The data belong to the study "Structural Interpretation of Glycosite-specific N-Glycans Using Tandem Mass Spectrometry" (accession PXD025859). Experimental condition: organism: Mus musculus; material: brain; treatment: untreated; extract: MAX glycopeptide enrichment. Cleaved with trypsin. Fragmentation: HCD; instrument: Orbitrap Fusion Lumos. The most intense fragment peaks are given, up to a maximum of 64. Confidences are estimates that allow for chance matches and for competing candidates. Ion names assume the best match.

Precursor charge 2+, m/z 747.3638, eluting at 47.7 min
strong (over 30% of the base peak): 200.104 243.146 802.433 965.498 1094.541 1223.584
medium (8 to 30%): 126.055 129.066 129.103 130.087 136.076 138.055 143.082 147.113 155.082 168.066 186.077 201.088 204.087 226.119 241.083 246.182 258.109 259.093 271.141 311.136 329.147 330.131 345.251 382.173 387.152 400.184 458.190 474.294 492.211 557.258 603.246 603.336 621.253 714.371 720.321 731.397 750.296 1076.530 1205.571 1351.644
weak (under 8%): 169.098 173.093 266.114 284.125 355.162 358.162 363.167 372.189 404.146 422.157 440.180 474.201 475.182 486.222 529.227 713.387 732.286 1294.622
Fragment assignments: y1 +K 147.113; y2 +V 246.182; y3 +V 345.251; y4 +E 474.294; y5 +Q[+0.9840] 603.336; y6 +Q 731.397; y7 +A 802.433; y8 +Y 965.498; y9 +E 1094.541; y10 +E 1223.584; y11 +A 1294.622; y12 +G 1351.644; b2 +AA 143.082; b3 +G 200.104; b4 +A 271.141; b5 +E 400.184; b6 +E 529.227; y1-H2O 129.103; y1-NH3 130.087; y6-H2O 713.387; y6-NH3 714.371; y9-H2O 1076.530; y10-H2O 1205.571; b5-H2O 382.173; a4 243.146; a5 372.189; AG internal 129.066; AE-CO internal 173.093; AE internal 201.088; EE-H2O internal 241.083; QQ[+0.9840] internal 258.109; EE internal 259.093; AQQ[+0.9840] internal 329.147; AEE internal 330.131; Q[+0.9840]EV internal 358.162; YAQ internal 363.167; QQ[+0.9840]E internal 387.152; EEY-H2O internal 404.146; EEY internal 422.157; AQQ[+0.9840]E internal 458.190; QQ[+0.9840]EV internal 486.222; EYAQ internal 492.211; immonium Y 136.076
What it could be:
- AAGAEEYAQQ[+0.9840]EVVK: confident
Modifications: deamidation on Q10 | Calculated monoisotopic mass: 1492.7046 Da | Precursor mass error: +5.7 ppm | Cleavages seen: 12 of 13 | Species: Mus musculus | Stretches of unproven order: none